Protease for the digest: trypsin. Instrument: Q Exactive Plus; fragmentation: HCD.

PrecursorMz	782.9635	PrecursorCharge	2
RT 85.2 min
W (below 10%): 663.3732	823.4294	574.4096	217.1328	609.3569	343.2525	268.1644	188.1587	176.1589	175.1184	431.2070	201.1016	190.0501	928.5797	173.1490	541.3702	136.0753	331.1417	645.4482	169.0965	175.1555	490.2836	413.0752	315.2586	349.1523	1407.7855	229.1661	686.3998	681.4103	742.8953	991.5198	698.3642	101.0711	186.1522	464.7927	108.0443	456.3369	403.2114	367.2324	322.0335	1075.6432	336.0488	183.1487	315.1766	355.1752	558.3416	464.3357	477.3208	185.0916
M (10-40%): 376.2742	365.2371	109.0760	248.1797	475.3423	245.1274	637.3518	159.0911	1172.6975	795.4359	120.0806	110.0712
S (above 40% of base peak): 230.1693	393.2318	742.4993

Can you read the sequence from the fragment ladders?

Precursor record: m/z 782.9635 | charge 2+ | neutral mass 1563.912 Da.

y ladder from the C-terminus, baseline water + proton = 19.018:
y1 376.2742: +357.2564 = K(+229.16)
y2 475.3423: +99.0681 = V
y3 574.4096: +99.0673 = V
y4 645.4482: +71.0386 = A
y5 742.4993: +97.0511 = P
y6 928.5797: +186.0804 = W
y7 1075.6432: +147.0635 = F
y8 1172.6975: +97.0543 = P
Mass difference, last y ion to MH+: 392.22 = Y with the terminal +229.16

The b-ion series, read from the N-terminus, with a start of 1.007 (one proton):
b1 393.2318: +392.2245 = Y with the terminal +229.16
b2 490.2836: +97.0518 = P
b3 637.3518: +147.0682 = F
b4 823.4294: +186.0776 = W
b6 991.5198: +168.0904 = a mass that would fit A + P
What is left from the last b ion to MH+ less water: 555.39 = residues not identified by this step

The peptide matched here is [TMT6plex]-YPFWPAVVK[TMT6plex]; its mass is calculated as 1563.922 Da.

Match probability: 99%
Assigned peaks:
- y1, 376.27
- y2, 475.34
- y3, 574.41
- y4, 645.45
- y5, 742.50
- y6, 928.58
- y6++, 464.79
- y7, 1075.64
- y8, 1172.70
- b1, 393.23
- b2, 490.28
- b3, 637.35
- b4, 823.43
- b6, 991.52
- a1, 365.24
- a3, 609.36
- a4, 795.44
- internal-PA, 169.10
- internal-PF-CO, 217.13
- internal-PF, 245.13
- internal-PAV, 268.16
- internal-WPA, 355.18
- internal-PAVV, 367.23
- internal-PFW, 431.21
- internal-PFWPAV, 698.36
- Imm-F, 120.08
- Imm-Y, 136.08
- Imm-W, 159.09
- cleaved tag, 230.17